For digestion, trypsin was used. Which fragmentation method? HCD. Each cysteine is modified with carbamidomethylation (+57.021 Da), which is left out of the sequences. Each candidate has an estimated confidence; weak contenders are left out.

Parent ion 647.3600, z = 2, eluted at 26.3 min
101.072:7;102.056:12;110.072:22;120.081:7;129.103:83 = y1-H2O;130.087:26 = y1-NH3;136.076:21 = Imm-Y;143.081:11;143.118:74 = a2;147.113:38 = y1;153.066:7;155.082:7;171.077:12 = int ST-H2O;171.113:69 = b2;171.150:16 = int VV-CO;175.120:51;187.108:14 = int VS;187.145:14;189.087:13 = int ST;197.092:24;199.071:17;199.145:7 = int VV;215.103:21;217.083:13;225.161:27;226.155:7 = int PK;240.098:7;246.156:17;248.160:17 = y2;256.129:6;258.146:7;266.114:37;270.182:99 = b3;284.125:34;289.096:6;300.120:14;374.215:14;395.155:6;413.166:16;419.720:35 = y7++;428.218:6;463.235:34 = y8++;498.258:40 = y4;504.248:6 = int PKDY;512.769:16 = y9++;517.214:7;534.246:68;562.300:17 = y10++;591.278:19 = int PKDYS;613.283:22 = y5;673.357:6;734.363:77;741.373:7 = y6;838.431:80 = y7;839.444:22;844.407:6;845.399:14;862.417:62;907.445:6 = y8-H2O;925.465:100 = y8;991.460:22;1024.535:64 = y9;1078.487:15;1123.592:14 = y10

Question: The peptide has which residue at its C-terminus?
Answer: K, that is, lysine.

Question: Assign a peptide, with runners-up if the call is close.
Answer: GLVVSPKDYSTK
Chance of being right: 90%

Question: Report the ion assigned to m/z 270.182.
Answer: At m/z 270.182: b3, corresponding to the first 3 residues (GLV), charge 1+.

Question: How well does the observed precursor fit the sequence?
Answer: The calculated m/z equals 647.3561; accordingly, the error equals +6.0 ppm.

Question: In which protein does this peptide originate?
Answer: Thioredoxin-like protein 4A (TXNL4A, P83876), residues 128 to 139.

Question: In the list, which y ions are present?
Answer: y1, y2, y4, y5, y6, y7, y8, y9 and y10.